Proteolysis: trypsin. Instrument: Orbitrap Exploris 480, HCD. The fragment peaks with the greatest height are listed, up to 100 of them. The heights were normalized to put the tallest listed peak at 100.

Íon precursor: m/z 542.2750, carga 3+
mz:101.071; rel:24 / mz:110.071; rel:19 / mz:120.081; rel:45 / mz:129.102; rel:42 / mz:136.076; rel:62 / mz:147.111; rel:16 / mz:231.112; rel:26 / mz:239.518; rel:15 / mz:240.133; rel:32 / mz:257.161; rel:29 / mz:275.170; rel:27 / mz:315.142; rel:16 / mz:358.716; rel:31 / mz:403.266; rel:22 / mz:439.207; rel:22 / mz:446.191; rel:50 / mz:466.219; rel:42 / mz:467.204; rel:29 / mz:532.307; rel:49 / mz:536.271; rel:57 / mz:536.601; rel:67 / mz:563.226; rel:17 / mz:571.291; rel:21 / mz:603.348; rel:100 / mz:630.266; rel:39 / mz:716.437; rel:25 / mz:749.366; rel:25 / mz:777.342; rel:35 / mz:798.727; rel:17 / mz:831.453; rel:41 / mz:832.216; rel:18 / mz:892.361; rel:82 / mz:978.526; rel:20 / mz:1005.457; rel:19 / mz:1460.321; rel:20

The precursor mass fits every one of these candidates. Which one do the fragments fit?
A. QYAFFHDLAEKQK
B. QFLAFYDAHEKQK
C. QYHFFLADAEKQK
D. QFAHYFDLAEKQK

D, sequence QFAHYFDLAEKQK.

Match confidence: 0.99
Ions assigned: 101.071 is a1, 110.071 is imm. H, 120.081 is imm. F, 129.102 is y1-H2O, 136.076 is imm. Y, 147.111 is y1, 257.161 is y2-H2O, 275.170 is y2, 315.142 is b5-H2O++, 358.716 is y6++, 403.266 is y3, 446.191 is b7-H2O++, 466.219 is b4-H2O, 467.204 is b4-NH3, 532.307 is y4, 536.271 is precursor-H2O+++, 536.601 is precursor-NH3+++, 563.226 is int(HYFD), 571.291 is y9++, 603.348 is y5, 630.266 is b5-NH3, 716.437 is y6, 777.342 is b6-NH3, 831.453 is y7, 892.361 is b7-NH3, 978.526 is y8, 1005.457 is b8-NH3